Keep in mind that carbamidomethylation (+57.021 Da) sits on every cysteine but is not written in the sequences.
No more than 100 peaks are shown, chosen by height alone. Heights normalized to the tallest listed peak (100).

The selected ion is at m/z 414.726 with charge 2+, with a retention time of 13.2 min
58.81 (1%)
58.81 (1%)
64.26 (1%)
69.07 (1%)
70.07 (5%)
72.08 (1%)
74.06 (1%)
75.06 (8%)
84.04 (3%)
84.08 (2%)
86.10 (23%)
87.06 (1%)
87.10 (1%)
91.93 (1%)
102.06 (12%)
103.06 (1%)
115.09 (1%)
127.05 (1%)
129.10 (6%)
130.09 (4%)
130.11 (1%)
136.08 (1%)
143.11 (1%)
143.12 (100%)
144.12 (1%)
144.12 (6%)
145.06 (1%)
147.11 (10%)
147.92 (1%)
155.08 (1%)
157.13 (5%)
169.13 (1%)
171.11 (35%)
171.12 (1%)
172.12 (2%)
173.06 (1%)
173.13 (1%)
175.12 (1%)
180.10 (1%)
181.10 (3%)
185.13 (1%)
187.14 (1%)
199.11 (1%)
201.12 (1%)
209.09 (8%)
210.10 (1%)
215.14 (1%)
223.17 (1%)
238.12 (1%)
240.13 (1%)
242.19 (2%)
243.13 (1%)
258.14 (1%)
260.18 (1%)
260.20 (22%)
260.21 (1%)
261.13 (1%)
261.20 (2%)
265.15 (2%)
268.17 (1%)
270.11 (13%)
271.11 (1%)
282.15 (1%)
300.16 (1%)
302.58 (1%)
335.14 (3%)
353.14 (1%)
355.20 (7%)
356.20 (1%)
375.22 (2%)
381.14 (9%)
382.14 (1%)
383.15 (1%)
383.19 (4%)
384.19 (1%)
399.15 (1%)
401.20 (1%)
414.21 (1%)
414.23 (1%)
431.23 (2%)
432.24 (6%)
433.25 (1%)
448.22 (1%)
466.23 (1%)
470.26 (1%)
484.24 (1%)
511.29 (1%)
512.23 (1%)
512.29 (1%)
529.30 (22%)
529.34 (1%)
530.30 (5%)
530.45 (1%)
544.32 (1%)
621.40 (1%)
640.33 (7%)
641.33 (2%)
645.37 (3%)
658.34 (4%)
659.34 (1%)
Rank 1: GIEPGDIK
Certainty: secure
Modifications: none
Theoretical neutral mass: 827.4389 Da
Explained intensity: 81%
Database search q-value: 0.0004
Protein: Phenylacetate-coenzyme A ligase (Cthe_0615, A3DD21)
Protein positions: 46-53
Species: Acetivibrio thermocellus
Order not fixed by the main ion series: G1-I2
Fragment ions: imm. P at 70.07, imm. E-H2O at 84.04, imm. K-NH3 at 84.08, imm. L/I at 86.10, imm. L/I isotope at 87.10, imm. E at 102.06, imm. E isotope at 103.06, y1-H2O at 129.10, y1-NH3 at 130.09, y1-H2O isotope at 130.11, a2 at 143.12, a2 isotope at 144.12, internal-GD-CO at 145.06, y1 at 147.11, internal-PG at 155.08, b2 at 171.11, b2 isotope at 172.12, internal-GD at 173.06, internal-IE-CO at 215.14, y2-H2O at 242.19, internal-IE at 243.13, y2 at 260.20, y2 isotope at 261.20, y5++ at 265.15, internal-PGD at 270.11, internal-PGD isotope at 271.11, b3-H2O at 282.15, b3 at 300.16, y3 at 375.22, internal-PGDI at 383.19, internal-PGDI isotope at 384.19, internal-EPGD at 399.15, y4-H2O at 414.23, y4 at 432.24, y4 isotope at 433.25, y5-H2O at 511.29, y5-H2O isotope at 512.29, y5 at 529.30, y5 isotope at 530.30, y6-H2O at 640.33, y6-H2O isotope at 641.33, y6 at 658.34, y6 isotope at 659.34

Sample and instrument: The sample: organism: SEM1b microbial consortium (Ruminiclostridium thermocellum, Coprothermobacter proteolyticus, Methanothermobacter thermautotrophicus and others); material: cells from culture; medium: spruce cellulose medium; time: 13 h. Cleavage enzyme: trypsin. Instrument and fragmentation method: Q Exactive, HCD.